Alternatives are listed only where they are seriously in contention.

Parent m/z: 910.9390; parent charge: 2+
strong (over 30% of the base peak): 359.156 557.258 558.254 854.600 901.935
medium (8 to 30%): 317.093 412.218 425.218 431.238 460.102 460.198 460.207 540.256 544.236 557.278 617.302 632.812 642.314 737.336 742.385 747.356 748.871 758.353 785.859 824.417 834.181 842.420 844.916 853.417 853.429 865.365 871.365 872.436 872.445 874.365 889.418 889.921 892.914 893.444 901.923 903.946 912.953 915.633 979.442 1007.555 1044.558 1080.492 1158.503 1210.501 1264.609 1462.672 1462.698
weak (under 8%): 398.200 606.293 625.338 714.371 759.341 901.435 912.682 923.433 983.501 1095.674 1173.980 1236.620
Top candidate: APDKTEVTGDHIPTPQD - highly likely, 90%
Mods: none; Molecular formula: C77H121N21O30; Error: +2.5 ppm; Share of listed intensity explained: 35%; Bond coverage: 7 of 16; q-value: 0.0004; Protein match: cAMP-regulated phosphoprotein 19 (Arpp19, P56212); Order not fixed by the main ion series: A1-K4, T5-E6, G9-I12, P15-D17
Fragment annotation: 359.156 = y3; 460.207 = y4; 557.258 = y5; 979.442 = y9; 1080.492 = y10; 412.218 = b4; 642.314 = b6; 842.420 = b8; 1264.609 = b12; 632.812 = b12++; 1462.698 = b14; 824.417 = b8-H2O; 1236.620 = a12; 901.935 = parent-H2O++

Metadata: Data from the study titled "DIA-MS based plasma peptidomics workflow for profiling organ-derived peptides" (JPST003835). The sample derives from Mus musculus. Sample conditions: material: kidney; extract: endogenous peptide extract. Digestion enzyme: none used. Instrument = timsTOF HT.